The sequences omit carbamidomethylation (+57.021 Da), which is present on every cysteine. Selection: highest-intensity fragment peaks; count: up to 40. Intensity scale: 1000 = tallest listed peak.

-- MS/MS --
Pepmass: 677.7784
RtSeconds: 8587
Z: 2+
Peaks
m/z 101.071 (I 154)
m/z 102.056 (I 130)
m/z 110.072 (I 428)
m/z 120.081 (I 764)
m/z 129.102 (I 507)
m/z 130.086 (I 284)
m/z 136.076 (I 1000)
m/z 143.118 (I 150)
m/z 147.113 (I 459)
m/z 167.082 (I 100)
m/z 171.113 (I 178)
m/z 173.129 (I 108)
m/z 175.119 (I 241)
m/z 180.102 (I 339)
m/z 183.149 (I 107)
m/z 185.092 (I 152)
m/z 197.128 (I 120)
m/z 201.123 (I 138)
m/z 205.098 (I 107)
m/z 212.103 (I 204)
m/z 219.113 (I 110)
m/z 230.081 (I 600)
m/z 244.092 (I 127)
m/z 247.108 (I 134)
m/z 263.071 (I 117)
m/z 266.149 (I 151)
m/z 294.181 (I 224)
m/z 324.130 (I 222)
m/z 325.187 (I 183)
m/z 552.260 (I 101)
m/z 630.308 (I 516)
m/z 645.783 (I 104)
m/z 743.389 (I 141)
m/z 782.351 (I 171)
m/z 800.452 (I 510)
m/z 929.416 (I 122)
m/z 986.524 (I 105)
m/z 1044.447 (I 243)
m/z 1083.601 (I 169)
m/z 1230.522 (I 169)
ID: YM(ox)DFTEEEFK
Confidence: 0.99
Error: -0.9 ppm
Explained intensity: 42%
Bond coverage: 6 of 9
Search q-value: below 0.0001
Observed mass: 1353.542 Da
Order taken from the database: Y1-M2, T5-E6
Annotated peaks:
imm Y 136.076
imm F 120.081
y1-H2O 129.102
y1 147.113
y1-NH3 130.086
y8 1044.447
y2 294.181
y6 782.351
b2-CH4SO 247.108
imm E 102.056
y7 929.416
y4 552.260

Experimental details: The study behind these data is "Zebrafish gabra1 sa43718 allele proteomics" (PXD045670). The biological source of the sample is Danio rerio. Sample details: material: whole brain homogenate. The protease here was trypsin. Instrument for these spectra: Q Exactive.